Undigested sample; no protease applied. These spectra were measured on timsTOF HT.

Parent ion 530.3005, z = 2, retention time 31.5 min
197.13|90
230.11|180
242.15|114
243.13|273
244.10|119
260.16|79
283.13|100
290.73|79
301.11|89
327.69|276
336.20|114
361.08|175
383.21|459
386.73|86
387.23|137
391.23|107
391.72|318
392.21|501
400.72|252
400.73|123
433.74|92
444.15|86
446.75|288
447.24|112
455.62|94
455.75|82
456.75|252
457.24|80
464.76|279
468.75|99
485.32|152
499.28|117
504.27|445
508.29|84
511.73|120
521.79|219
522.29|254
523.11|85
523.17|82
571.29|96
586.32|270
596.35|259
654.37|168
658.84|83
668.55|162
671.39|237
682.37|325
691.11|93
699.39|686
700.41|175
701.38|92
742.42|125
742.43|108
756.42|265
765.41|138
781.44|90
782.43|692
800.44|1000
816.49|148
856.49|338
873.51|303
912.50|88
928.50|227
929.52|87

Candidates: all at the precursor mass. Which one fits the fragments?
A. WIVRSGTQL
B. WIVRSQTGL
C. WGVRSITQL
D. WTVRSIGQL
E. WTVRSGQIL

C, that is, WGVRSITQL. Matched b and y ions: 7 for A, 3 for B, 11 for C, 6 for D and 3 for E.

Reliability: 99%
Peak annotations: b7 at 800.44 | b7-H2O at 782.43 | b6 at 699.39 | b7-NH3 2+ at 392.21 | y8-NH3 at 856.49 | b6-NH3 at 682.37 | b7-H2O 2+ at 391.72 | y8 at 873.51 | b8 2+ at 464.76 | y2-NH3 at 243.13 | b5 at 586.32 | b7 2+ at 400.72 | a6 at 671.39 | b8 at 928.50 | precursor-NH3 2+ at 521.79 | int TQ at 230.11 | y6-NH3 at 700.41 | y7 at 816.49 | b2 at 244.10 | b4 at 499.28 | b8-H2O 2+ at 455.75 | y2 at 260.16